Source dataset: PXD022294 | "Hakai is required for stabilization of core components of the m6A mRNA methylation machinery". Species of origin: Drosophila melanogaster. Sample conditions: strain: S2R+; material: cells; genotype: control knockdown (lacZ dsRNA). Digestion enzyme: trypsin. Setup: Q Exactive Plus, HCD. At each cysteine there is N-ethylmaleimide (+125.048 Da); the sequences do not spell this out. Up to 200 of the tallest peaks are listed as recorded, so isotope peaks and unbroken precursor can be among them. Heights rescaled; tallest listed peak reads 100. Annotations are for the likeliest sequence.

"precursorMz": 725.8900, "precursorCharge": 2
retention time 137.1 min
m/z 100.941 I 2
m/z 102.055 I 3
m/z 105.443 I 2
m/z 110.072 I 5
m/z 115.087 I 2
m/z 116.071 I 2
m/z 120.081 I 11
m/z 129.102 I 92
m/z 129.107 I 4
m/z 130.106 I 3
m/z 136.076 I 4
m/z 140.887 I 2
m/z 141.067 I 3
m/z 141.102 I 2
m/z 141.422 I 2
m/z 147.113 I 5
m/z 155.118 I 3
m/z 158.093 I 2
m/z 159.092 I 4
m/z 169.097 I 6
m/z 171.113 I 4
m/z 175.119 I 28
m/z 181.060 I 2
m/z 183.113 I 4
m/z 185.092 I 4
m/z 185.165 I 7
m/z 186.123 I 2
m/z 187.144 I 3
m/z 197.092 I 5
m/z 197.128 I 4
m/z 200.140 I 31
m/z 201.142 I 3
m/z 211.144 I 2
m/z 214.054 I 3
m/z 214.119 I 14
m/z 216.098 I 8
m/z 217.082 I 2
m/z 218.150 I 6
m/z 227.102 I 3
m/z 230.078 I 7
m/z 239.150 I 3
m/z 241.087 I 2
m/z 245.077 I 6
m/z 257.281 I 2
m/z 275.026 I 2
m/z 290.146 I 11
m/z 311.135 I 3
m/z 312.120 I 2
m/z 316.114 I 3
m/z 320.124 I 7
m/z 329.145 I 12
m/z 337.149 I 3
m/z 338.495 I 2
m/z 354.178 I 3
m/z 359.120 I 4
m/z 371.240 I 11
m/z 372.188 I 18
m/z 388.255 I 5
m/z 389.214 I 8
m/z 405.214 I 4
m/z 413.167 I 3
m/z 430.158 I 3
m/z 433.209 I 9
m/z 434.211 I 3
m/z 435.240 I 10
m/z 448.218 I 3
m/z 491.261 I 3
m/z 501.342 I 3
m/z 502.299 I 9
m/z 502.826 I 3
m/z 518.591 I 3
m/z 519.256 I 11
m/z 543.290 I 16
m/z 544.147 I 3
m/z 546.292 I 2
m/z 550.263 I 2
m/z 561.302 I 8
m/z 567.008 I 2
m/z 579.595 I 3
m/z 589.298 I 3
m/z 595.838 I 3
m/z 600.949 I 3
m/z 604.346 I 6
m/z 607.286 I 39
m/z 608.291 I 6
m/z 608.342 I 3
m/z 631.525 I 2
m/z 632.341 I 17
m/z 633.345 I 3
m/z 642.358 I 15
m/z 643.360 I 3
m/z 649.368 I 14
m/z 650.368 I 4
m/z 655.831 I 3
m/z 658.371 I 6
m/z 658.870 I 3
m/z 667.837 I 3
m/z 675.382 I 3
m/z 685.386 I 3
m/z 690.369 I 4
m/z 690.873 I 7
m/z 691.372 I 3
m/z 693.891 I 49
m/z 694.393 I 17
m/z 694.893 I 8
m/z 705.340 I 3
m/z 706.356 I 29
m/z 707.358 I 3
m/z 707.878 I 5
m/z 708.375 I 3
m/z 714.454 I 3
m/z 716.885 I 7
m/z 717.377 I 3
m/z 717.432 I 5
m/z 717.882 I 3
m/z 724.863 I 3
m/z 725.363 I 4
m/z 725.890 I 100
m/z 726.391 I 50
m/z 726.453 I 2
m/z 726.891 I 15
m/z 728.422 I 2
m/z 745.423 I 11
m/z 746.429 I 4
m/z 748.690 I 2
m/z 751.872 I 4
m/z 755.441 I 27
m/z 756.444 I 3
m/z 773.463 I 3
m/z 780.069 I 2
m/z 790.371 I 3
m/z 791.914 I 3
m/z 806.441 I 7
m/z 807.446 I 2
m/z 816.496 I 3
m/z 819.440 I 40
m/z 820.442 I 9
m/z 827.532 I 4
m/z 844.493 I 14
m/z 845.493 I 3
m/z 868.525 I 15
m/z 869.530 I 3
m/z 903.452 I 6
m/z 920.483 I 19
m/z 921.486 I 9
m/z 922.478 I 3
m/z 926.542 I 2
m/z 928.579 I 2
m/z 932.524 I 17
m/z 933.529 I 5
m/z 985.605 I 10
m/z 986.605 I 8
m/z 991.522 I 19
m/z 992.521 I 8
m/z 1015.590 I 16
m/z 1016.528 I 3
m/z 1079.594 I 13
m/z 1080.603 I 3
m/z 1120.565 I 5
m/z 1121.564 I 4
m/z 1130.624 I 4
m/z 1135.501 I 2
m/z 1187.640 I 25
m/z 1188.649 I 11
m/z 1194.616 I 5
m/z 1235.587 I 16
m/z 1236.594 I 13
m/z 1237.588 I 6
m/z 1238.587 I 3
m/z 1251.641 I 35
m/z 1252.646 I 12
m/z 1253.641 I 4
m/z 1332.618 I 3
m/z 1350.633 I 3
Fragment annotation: 175.119 is y1+ +R; 435.240 is y3+ +LM(+15.99); 550.263 is y4+ +D; 607.286 is y5+ +G; 706.356 is y6+ +V; 819.440 is y7+ +L; 932.524 is y8+ +I; 1079.594 is y9+ +F; 1194.616 is y10+ +D; 1251.641 is y11+ +G; 690.369 is y12++ +K; 200.140 is b2+ +AK; 372.188 is b4+ +GD; 519.256 is b5+ +F; 632.341 is b6+ +I; 745.423 is b7+ +L; 844.493 is b8+ +V; 158.093 is y1-NH3+; 371.240 is y3-CH4SO+; 543.290 is y5-CH4SO+; 642.358 is y6-CH4SO+; 755.441 is y7-CH4SO+; 868.525 is y8-CH4SO+; 1015.590 is y9-CH4SO+; 1130.624 is y10-CH4SO+; 589.298 is y10-NH3++; 1187.640 is y11-CH4SO+; 658.371 is y12-CH4SO++; 183.113 is b2-NH3+; 239.150 is b3-H2O+; 354.178 is b4-H2O+; 491.261 is a5+; 604.346 is a6+; 717.432 is a7+; 816.496 is a8+; 693.891 is parent-CH4SO++; 716.885 is parent-H2O++; 717.377 is parent-NH3++; 725.890 is parent++; 320.124 is internal GDF; 433.209 is internal GDFI; 448.218 is internal KGDF; 120.081 is F immonium; 201.142 is b2+ isotope; 434.211 is internal GDFI isotope; 608.291 is y5+ isotope; 633.345 is b6+ isotope; 643.360 is y6-CH4SO+ isotope; 658.870 is y12-CH4SO++ isotope; 694.393 is parent-CH4SO++ isotope; 694.893 is parent-CH4SO++ 2nd isotope; 707.358 is y6+ isotope; 717.882 is parent-NH3++ isotope; 726.391 is parent++ isotope; 726.891 is parent++ 2nd isotope; 746.429 is b7+ isotope; 756.444 is y7-CH4SO+ isotope; 820.442 is y7+ isotope; 845.493 is b8+ isotope; 869.530 is y8-CH4SO+ isotope; 933.529 is y8+ isotope; 1080.603 is y9+ isotope; 1188.649 is y11-CH4SO+ isotope; 1252.646 is y11+ isotope; 1253.641 is y11+ 2nd isotope
Candidate peptides:
  AKGDFILVGDLM(+15.99)R [99%]
Elemental formula: C64H107N17O19S | Theoretical neutral mass: 1449.7650 Da | Matched intensity: 59% | Bond coverage: 11 of 12 | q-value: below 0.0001 | Precursor neutral mass: 1449.765 Da